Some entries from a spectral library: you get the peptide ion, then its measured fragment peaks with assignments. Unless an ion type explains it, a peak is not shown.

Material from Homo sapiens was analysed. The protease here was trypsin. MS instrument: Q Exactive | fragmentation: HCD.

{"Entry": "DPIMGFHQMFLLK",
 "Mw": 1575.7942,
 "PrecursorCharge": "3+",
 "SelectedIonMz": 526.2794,
 "msms": {"110.073": [67, "imm H"],"120.082": [63, "imm F"],"129.104": [98, "y1-H2O"],"130.086": [65, "y1-NH3"],"147.116": [81, "y1"],"183.150": [48, "internal PI-CO"],"185.093": [100, "a2"],"211.145": [28, "internal PI"],"213.088": [58, "b2"],"260.199": [37, "y2"],"326.171": [21, "b3"],"373.286": [20, "y3"],"458.765": [27, "y7^2+"],"560.807": [54, "y9^2+"],"626.331": [75, "y10^2+"],"651.382": [24, "y5"],"682.873": [31, "y11^2+"],"779.451": [30, "y6"],"1120.604": [21, "y9"]}}
How sure: 99%

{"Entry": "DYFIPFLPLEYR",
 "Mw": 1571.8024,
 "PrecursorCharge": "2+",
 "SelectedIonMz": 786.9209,
 "msms": {"120.082": [59, "imm F"],"136.077": [10, "imm Y"],"175.120": [8, "y1"],"251.105": [24, "a2"],"279.099": [59, "b2"],"338.187": [8, "y2"],"426.168": [29, "b3"],"677.375": [16, "y5"],"1017.559": [6, "y8-NH3"],"1034.578": [100, "y8"]}}
How sure: 99%